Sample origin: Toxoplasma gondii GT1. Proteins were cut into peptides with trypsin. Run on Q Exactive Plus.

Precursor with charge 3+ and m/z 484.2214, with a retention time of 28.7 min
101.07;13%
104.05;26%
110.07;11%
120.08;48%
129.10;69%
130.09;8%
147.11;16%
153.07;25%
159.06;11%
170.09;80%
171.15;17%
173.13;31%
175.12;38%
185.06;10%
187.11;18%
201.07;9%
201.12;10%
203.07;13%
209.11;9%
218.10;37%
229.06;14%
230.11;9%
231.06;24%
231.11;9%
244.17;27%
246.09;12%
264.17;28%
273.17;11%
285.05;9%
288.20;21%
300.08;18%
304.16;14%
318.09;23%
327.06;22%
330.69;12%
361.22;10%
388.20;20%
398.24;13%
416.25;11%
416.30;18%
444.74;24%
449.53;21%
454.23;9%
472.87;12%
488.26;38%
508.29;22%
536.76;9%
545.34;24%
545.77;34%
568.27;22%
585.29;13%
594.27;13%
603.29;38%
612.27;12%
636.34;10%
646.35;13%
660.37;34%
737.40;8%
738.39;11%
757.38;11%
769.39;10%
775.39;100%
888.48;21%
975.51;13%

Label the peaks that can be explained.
{"imm M": 104.05, "int. SI-CO": 173.13, "y1": 175.12, "int. DS-H2O": 185.06, "int. SI": 201.12, "int. DS": 203.07, "a2": 218.10, "b2-NH3": 229.06, "int. DD": 231.06, "b2": 246.09, "y4-H2O 2+": 264.17, "y4 2+": 273.17, "y2": 288.20, "int. DDS-H2O": 300.08, "int. DDS": 318.09, "y5 2+": 330.69, "y6 2+": 388.20, "y3": 416.30, "y7 2+": 444.74, "y8 2+": 488.26, "y9-H2O 2+": 536.76, "y4": 545.34, "y9 2+": 545.77, "y10 2+": 603.29, "y5": 660.37, "y6-H2O": 757.38, "y6": 775.39, "y7": 888.48, "y8": 975.51}

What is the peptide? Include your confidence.
NMDDSIDDEKLR
Match confidence: secure
Other candidates: none in contention

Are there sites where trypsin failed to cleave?
1 missed, following K10.